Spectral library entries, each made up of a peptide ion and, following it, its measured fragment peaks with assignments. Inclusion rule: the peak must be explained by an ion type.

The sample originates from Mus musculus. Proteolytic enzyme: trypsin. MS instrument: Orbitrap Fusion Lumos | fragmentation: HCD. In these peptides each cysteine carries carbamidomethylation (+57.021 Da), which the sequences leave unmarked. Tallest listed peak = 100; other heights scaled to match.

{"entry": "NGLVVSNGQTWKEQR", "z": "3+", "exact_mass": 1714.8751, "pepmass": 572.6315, "peakList": [[1233.599,17,"y10"],[1032.509,12,"y8"],[975.509,11,"y7"],[847.444,21,"y6"],[746.391,16,"y5"],[716.368,76,"y12^2+"],[666.834,100,"y11^2+"],[658.334,10,"y11-17^2+"],[617.302,93,"y10^2+"],[608.796,17,"y10-17^2+"],[560.318,19,"y4"],[542.305,24,"y4-18"],[516.768,12,"y8^2+"],[432.222,11,"y3"],[384.225,21,"b4"],[303.177,33,"y2"],[286.155,10,"y2-17"],[285.155,73,"b3"],[268.130,14,"b3-17"],[257.160,12,"a3"],[213.160,17,"internal LV"],[185.164,32,"internal LV-28"],[175.119,19,"y1"],[172.072,91,"b2"],[159.091,16,"imm. W"],[144.076,18,"a2"]]}
Probability: 0.99

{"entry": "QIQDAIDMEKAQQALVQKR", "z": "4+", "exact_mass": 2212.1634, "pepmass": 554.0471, "peakList": [[829.460,23,"y14^2+"],[772.914,100,"y13^2+"],[766.374,17,"b7-18"],[715.394,32,"y12^2+"],[714.460,27,"y6"],[649.880,26,"y11^2+"],[643.427,37,"y5"],[585.368,20,"y10^2+"],[549.795,56,"precursor-17^4+"],[549.545,45,"precursor-18^4+"],[538.260,34,"b5-18"],[530.341,39,"y4"],[515.615,24,"y13^3+"],[431.271,25,"y3"],[242.150,18,"b2"],[214.155,30,"a2"],[175.119,53,"y1"]]}
Probability: 0.99

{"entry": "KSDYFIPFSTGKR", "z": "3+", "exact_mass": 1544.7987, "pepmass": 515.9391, "peakList": [[792.437,62,"y7"],[754.375,30,"b6"],[726.379,8,"a6"],[695.385,27,"y6"],[641.293,36,"b5"],[613.298,6,"b11-18^2+"],[548.315,32,"y5"],[494.222,9,"b4"],[461.283,9,"y4"],[396.721,37,"y7^2+"],[274.661,5,"y5^2+"],[175.119,100,"y1"],[158.093,17,"y1-17"],[136.076,34,"imm. Y"],[120.081,34,"imm. F"]]}
Probability: 0.99